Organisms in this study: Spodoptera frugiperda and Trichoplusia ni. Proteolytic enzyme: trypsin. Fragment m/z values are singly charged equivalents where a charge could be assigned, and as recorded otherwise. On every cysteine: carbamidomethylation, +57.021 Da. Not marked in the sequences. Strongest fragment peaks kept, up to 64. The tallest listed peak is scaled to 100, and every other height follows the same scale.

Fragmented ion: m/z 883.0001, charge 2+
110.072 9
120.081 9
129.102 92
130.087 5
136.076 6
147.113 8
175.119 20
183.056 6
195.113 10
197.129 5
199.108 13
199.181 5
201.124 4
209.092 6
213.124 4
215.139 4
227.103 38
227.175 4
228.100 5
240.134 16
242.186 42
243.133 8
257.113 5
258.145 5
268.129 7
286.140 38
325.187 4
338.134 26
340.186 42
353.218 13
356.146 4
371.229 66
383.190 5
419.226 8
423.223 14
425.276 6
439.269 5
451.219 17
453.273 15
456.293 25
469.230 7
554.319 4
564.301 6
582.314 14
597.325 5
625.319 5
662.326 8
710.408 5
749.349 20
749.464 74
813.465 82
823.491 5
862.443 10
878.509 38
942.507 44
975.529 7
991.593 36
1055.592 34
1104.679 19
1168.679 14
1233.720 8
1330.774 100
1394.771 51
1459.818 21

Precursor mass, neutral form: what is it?
1763.986 Da. Working: subtract the proton mass 1.00728 from the m/z, then multiply by 2.

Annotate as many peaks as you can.
- y12-CH4SO, 1330.774
- y7, 813.465
- y7-CH4SO, 749.464
- b3, 371.229
- y12, 1394.771
- y8, 942.507
- PEL internal, 340.186
- b2, 242.186
- y8-CH4SO, 878.509
- y9-CH4SO, 991.593
- y9, 1055.592
- EPE-H2O internal, 338.134
- y4, 456.293
- y13-CH4SO, 1459.818
- y1, 175.119
- y10-CH4SO, 1104.679
- PELL internal, 453.273
- y10, 1168.679
- PELLE internal, 582.314
- b3-H2O, 353.218
- y11-CH4SO, 1233.720
- EPEL internal, 469.230
- b7, 823.491
- b6, 710.408
- b5, 597.325
- y4-NH3, 439.269
- EPE internal, 356.146

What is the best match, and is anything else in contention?
LKEPELLEPLM(+15.99)PAIR - 99%

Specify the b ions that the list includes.
b2, b3, b5, b6 and b7.

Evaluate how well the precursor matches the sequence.
The expected m/z is 883.0000, making the error +0.1 ppm.

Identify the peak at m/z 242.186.
The annotation at m/z 242.186 is b2, which stands for the first 2 residues (LK), charge 1+.

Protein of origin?
Coatomer subunit beta (LOC118263235, A0A9R0CVX8, Spodoptera frugiperda), residues 127 to 141; the same sequence is also encoded elsewhere (other genes: 3).